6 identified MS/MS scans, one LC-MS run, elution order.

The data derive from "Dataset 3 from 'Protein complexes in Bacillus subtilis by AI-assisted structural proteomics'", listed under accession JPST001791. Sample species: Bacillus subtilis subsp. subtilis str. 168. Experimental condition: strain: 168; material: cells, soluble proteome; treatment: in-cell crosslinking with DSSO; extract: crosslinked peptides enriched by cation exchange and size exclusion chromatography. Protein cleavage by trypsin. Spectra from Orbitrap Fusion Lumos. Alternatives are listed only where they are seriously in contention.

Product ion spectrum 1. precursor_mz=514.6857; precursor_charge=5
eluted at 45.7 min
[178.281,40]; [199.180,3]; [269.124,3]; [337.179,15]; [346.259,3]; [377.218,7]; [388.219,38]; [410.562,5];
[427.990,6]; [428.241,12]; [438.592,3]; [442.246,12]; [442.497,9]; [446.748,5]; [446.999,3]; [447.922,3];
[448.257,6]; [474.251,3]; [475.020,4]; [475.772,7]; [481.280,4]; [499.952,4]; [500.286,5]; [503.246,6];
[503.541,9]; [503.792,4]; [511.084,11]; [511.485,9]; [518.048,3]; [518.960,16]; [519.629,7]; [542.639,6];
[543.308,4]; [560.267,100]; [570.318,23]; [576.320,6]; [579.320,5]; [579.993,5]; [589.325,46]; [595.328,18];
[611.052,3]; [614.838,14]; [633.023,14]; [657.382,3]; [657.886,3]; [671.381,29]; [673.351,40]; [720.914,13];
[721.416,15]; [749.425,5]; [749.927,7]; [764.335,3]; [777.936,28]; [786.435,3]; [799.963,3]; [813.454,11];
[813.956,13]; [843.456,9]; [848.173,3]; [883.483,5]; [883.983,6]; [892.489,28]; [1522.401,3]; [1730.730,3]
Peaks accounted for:
m/z 388.22: y4
m/z 503.25: y5 +D
m/z 560.27: y6 +G
m/z 673.35: y7 +I
m/z 337.18: y7++
m/z 786.44: y8 +L
m/z 843.46: y9 +G
m/z 474.25: b8++
m/z 579.32: b10++ +PI
m/z 614.84: b11++ +A
m/z 671.38: b12++ +L
m/z 447.92: b12+++
m/z 720.91: b13++ +V
m/z 749.43: b14++ +G
m/z 499.95: b14+++
m/z 777.94: b15++ +G
m/z 518.96: b15+++
m/z 813.45: b16++ +A
m/z 542.64: b16+++
m/z 576.32: b17+++ +T
m/z 892.49: b18++ +G
m/z 595.33: b18+++
m/z 633.02: b19+++ +L
m/z 570.32: b10-H2O++
m/z 883.48: b18-H2O++
m/z 883.98: b18-NH3++
m/z 511.08: prec-H2O^5
m/z 500.29: b14+++ isotope
m/z 721.42: b13++ isotope
m/z 749.93: b14++ isotope
m/z 813.96: b16++ isotope
Best match: RFQLAGHHPIALVGGATGLIGDPSGK (99%)
Monoisotopic mass: 2568.3925 Da

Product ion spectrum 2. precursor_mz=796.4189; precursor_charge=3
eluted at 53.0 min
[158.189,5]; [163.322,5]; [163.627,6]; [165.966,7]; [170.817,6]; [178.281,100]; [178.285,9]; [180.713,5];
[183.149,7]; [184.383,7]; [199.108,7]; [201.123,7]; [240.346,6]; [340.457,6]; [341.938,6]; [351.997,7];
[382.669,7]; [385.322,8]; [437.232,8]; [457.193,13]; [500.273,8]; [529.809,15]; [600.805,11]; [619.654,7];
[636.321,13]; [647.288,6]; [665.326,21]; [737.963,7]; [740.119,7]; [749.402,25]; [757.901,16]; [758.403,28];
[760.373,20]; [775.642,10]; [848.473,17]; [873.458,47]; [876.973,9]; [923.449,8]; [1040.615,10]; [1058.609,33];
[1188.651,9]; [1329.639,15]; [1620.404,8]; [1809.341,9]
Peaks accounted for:
m/z 636.32: y6
m/z 749.40: y7 +L
m/z 848.47: y8 +V
m/z 1058.61: y10 +PL
m/z 529.81: y10++
m/z 757.90: y14++
m/z 647.29: b6
m/z 760.37: b7 +I
m/z 873.46: b8 +I
m/z 437.23: b8++
m/z 600.81: b11++ +PTE
m/z 1329.64: b12 +E
m/z 665.33: b12++
m/z 199.11: PT internal
m/z 201.12: LS internal
m/z 457.19: PTEE internal
m/z 758.40: y14++ isotope
Best match: VSDHHAIIPTEEPLVLSSLSDK (90%)
Monoisotopic mass: 2386.2380 Da

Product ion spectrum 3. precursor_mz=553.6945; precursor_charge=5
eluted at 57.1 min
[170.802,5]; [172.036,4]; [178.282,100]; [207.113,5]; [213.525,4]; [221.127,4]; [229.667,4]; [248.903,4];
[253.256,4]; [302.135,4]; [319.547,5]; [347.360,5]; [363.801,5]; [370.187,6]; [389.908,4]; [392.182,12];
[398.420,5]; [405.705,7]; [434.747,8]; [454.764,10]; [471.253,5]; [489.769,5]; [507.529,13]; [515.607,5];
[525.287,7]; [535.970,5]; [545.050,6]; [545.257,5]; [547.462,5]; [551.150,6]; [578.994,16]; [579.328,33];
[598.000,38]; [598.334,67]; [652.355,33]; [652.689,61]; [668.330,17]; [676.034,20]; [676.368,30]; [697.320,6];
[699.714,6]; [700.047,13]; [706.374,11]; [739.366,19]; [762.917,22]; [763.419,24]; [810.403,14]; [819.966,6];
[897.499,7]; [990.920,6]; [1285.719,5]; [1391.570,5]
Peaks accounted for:
m/z 454.76: y8++
m/z 706.37: y13++
m/z 471.25: y13+++
m/z 762.92: y14++ +I
m/z 578.99: y16+++ +PI
m/z 598.00: y17+++ +G
m/z 652.36: y18+++ +Y
m/z 676.03: y19+++ +A
m/z 699.71: y20+++ +A
m/z 392.18: b3 +YID
m/z 668.33: b5 +YL
m/z 739.37: b6 +A
m/z 810.40: b7 +A
m/z 302.14: TEA internal
m/z 598.33: y17+++ isotope
m/z 652.69: y18+++ isotope
m/z 676.37: y19+++ isotope
m/z 700.05: y20+++ isotope
m/z 763.42: y14++ isotope
Best match: YIDYLAAYGPIITGHAHPHITEAIK (90%)
Monoisotopic mass: 2763.4384 Da

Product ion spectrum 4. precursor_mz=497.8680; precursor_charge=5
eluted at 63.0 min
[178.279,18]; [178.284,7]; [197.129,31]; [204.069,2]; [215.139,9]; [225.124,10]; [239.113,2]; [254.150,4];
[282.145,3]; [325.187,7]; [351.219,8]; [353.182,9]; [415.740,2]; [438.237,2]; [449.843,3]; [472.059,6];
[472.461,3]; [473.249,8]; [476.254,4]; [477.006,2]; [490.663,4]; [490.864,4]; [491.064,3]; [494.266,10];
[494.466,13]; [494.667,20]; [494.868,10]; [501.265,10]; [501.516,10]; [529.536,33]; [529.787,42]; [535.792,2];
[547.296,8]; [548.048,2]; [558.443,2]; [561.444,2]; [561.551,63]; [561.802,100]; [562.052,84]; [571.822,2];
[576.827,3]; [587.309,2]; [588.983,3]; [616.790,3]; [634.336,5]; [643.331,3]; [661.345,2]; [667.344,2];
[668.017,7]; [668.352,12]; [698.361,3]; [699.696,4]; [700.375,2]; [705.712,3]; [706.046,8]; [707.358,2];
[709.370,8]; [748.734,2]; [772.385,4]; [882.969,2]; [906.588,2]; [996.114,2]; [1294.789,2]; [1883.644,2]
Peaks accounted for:
m/z 351.22: y6++
m/z 415.74: y7++ +E
m/z 473.25: y8++ +D
m/z 587.31: y10++ +DI
m/z 709.37: y12++ +PF
m/z 634.34: y16+++
m/z 668.02: y17+++ +T
m/z 705.71: y18+++ +L
m/z 472.06: y21^5 +LGA
m/z 438.24: b12+++
m/z 225.12: b2-H2O
m/z 282.15: b3-H2O
m/z 353.18: b4-H2O
m/z 215.14: a2
m/z 494.27: prec-H2O^5
m/z 494.47: prec-NH3^5
m/z 494.67: prec-NH3^5 isotope
m/z 494.87: prec-NH3^5 2nd isotope
m/z 668.35: y17+++ isotope
Best match: ELGALTHFAKPFDIDEIRDAVK (90%)
Monoisotopic mass: 2484.3013 Da

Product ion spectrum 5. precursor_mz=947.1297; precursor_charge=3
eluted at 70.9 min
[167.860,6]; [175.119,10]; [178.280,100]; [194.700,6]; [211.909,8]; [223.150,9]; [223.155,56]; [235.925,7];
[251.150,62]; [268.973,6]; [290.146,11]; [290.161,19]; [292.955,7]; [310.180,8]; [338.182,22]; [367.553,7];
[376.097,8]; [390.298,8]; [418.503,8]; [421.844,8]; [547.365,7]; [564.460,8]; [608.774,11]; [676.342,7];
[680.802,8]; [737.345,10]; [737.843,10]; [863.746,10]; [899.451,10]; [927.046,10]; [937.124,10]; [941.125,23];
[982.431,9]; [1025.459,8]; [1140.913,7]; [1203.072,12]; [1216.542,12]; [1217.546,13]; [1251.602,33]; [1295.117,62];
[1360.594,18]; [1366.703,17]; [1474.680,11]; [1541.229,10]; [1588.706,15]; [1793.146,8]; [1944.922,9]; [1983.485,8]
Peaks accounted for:
m/z 175.12: y1 +R
m/z 290.15: y2 +D
m/z 982.43: y7
m/z 1216.54: y9 +PH
m/z 608.77: y9++
m/z 1360.59: y11 +GS
m/z 680.80: y11++
m/z 737.35: y12++ +I
m/z 1588.71: y13 +D
m/z 1203.07: y21++
m/z 1251.60: y22++ +P
m/z 1295.12: y23++ +S
m/z 863.75: y23+++
m/z 251.15: b2 +HI
m/z 338.18: b3 +S
m/z 1366.70: b13
m/z 223.16: a2
m/z 941.13: prec-H2O+++
m/z 737.84: y12++ isotope
m/z 1217.55: y9 isotope
Best match: HISPGFSGILLEDIGSPHC[+71.0371]FEIEDR (90%)

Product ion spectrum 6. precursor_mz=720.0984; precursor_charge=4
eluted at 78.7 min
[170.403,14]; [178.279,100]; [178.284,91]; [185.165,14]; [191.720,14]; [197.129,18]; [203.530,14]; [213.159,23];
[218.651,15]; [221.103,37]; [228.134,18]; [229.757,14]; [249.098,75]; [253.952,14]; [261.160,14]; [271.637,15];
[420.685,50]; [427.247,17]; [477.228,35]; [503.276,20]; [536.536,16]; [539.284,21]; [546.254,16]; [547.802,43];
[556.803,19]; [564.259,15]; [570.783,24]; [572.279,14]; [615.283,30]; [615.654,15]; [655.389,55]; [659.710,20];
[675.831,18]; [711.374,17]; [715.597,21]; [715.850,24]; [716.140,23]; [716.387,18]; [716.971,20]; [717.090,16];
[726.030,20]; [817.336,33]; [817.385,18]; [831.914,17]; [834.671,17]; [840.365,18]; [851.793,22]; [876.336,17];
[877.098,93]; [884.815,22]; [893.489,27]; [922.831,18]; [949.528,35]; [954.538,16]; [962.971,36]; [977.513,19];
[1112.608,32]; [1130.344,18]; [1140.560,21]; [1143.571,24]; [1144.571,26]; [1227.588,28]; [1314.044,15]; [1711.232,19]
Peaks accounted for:
m/z 539.28: y4
m/z 1143.57: y9
m/z 962.97: y15++
m/z 877.10: y21+++
m/z 249.10: b2 +[Gln->pyro-Glu]-QH
m/z 840.37: b7
m/z 420.69: b7++
m/z 477.23: b8++ +L
m/z 615.28: b10++ +FE
m/z 221.10: a2
m/z 715.60: prec-H2O++++
m/z 715.85: prec-H2O++++ isotope
m/z 1144.57: y9 isotope
Best match: [Gln->pyro-Glu]-QHPELDHLFEETFKVDIYNYTQK (90%)
Monoisotopic mass: 2876.3657 Da